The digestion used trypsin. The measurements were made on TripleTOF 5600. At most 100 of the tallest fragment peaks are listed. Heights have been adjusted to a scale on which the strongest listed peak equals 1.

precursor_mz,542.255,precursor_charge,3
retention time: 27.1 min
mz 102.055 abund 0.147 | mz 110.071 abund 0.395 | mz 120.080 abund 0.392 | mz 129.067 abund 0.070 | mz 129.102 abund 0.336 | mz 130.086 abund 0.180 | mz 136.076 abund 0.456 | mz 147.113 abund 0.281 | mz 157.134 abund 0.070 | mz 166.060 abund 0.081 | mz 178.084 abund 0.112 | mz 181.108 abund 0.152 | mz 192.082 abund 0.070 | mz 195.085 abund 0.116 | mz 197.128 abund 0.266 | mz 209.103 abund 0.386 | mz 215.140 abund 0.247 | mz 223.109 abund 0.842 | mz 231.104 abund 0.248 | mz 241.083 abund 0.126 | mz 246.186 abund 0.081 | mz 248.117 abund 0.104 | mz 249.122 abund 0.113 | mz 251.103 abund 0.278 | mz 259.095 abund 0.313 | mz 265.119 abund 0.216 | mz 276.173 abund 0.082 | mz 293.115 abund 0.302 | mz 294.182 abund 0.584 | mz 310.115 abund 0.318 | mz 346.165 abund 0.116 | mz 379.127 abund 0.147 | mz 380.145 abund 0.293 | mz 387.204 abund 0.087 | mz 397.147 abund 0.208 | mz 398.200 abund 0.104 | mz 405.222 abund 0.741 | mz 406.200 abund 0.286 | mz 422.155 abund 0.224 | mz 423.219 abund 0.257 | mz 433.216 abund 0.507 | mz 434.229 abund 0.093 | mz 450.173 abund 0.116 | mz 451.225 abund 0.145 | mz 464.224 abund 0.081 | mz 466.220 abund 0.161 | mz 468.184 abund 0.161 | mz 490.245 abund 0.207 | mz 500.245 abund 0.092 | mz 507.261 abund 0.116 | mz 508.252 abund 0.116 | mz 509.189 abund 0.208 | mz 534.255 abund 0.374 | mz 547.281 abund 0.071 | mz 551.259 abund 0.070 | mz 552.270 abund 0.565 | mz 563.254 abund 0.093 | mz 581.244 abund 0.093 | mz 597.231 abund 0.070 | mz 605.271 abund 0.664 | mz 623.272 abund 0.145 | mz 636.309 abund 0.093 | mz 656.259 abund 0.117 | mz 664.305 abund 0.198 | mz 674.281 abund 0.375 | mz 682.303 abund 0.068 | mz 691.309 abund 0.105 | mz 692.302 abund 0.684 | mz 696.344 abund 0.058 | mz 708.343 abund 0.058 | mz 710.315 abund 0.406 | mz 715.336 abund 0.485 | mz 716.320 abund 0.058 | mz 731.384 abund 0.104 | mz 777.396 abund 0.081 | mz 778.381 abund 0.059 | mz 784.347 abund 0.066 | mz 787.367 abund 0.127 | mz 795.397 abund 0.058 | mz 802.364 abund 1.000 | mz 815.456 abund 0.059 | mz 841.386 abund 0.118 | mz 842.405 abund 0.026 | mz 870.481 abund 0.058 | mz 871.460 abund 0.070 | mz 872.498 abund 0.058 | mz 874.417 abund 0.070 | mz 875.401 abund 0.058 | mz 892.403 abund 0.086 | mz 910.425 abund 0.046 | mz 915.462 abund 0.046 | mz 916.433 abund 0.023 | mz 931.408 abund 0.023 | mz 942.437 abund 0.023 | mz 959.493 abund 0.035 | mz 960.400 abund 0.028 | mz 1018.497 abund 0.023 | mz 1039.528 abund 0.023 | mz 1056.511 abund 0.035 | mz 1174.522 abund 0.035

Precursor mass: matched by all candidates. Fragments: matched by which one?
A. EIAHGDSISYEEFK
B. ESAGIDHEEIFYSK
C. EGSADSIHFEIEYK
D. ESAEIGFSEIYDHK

Candidate A. Matched fragment ions of the b and y series: 13 for A, 3 for B, 1 for C and 1 for D.

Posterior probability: 99%
Peak labels: 802.364 (y6); 223.109 (int SY-CO); 692.302 (b7-H2O); 605.271 (b6-H2O); 294.182 (y2); 552.270 (y4); 433.216 (b4-H2O); 715.336 (y5); 136.076 (imm(Y)); 710.315 (b7); 110.071 (imm(H)); 120.080 (imm(F)); 209.103 (int AH); 534.255 (y4-H2O); 129.102 (y1-H2O); 310.115 (int HGD); 259.095 (int EE); 293.115 (int YE); 380.145 (int SYE); 406.200 (y3-NH3); 147.113 (y1); 251.103 (int SY); 423.219 (y3); 215.140 (a2); 422.155 (int YEE); 265.119 (int YE-CO); 509.189 (int SYEE); 397.147 (int HGDS); 490.245 (b5-H2O); 130.086 (y1-NH3); 181.108 (int AH-CO); 102.055 (a1); 451.225 (b4); 623.272 (b6); 241.083 (int EE-H2O); 508.252 (b5); 892.403 (b9-H2O); 276.173 (y2-H2O); 784.347 (y6-H2O); 910.425 (b9); 915.462 (y7); 1174.522 (y10)